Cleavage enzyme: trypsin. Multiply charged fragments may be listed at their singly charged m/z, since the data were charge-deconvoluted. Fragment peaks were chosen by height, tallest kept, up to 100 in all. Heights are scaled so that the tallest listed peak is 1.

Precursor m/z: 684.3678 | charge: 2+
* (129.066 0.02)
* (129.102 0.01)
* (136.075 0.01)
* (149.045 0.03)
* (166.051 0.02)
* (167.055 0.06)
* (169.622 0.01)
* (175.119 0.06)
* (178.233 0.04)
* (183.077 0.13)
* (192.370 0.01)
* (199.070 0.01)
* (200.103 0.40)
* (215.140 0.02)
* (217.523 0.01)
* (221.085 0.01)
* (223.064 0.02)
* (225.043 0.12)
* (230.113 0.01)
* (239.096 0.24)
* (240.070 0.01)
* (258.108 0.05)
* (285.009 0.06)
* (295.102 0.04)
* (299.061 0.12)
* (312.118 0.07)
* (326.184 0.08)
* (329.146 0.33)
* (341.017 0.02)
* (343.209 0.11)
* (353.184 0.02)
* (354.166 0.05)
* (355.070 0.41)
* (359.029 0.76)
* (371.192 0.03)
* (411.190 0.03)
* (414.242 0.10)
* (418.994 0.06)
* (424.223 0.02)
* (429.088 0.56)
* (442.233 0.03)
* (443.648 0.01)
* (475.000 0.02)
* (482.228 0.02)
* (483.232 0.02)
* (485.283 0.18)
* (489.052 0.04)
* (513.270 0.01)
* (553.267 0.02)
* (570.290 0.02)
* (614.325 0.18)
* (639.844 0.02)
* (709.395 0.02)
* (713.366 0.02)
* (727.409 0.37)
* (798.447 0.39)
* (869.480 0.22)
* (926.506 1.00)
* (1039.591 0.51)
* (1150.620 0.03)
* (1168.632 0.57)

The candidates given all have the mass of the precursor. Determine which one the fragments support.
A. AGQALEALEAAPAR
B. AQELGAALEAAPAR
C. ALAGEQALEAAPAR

B
Ion types: b and y; matched: 9 for A, 15 for B and 10 for C.

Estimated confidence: 0.99
Fragment ions: 175.119 is y1; 343.209 is y3; 414.242 is y4; 485.283 is y5; 614.325 is y6; 727.409 is y7; 798.447 is y8; 869.480 is y9; 926.506 is y10; 1039.591 is y11; 1168.632 is y12; 200.103 is b2; 329.146 is b3; 442.233 is b4; 570.290 is b6; 326.184 is y3-NH3; 709.395 is y7-H2O; 1150.620 is y12-H2O; 639.844 is y13-H2O²⁺; 183.077 is b2-NH3; 312.118 is b3-NH3; 424.223 is b4-H2O; 482.228 is b5-NH3; 553.267 is b6-NH3; 129.066 is internal GA; 230.113 is internal QE-CO; 258.108 is internal QE; 353.184 is internal QEL-H2O; 371.192 is internal QEL